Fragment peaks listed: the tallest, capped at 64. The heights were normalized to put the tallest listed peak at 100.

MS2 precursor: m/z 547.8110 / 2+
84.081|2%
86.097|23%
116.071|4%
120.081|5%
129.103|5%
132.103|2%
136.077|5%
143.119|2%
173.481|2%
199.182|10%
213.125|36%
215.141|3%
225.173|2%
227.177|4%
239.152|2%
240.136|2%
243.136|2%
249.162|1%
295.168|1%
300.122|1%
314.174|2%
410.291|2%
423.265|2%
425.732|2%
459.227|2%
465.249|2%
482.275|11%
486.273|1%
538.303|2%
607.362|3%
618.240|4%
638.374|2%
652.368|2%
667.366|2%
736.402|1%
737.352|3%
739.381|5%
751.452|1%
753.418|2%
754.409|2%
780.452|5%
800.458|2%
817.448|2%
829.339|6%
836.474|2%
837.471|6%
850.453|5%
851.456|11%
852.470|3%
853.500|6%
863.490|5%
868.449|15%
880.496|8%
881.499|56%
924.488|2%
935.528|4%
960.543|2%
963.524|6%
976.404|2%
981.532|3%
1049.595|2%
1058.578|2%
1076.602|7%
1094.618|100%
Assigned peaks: [(84.081, "Imm-K-17"), (86.097, "Imm-L/I"), (132.103, "y1"), (136.077, "Imm-Y"), (199.182, "a2"), (227.177, "b2"), (295.168, "y2"), (423.265, "y3"), (652.368, "y5"), (753.418, "y6"), (800.458, "b7"), (868.449, "y7"), (935.528, "a8"), (963.524, "b8"), (981.532, "y8"), (1094.618, "parent")]
Candidate: LLDTTQKYL
Confidence in the match: 99%
Modifications: none
Calculated monoisotopic mass: 1093.6019 Da
Precursor error: +5.0 ppm
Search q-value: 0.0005
Taxon: Homo sapiens
Residues the ladder does not order: T5-Q6

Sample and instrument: The material is from Homo sapiens. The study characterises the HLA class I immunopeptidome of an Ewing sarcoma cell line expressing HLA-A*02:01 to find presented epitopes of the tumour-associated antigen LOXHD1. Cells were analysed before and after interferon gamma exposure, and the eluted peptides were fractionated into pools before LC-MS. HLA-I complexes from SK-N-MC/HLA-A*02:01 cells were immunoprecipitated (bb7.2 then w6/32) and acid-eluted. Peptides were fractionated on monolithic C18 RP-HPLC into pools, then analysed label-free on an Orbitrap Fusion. Recorded for this sample: run type: fraction series; strain: SK-N-MC expressing HLA-A*02:01; material: cells; health: Ewing sarcoma; treatment: untreated; extract: HLA class I peptides (bb7.2 immunoprecipitation); fraction: 9. No protease digestion was performed before the peptides were measured. Tandem mass spectra were obtained on Orbitrap Fusion.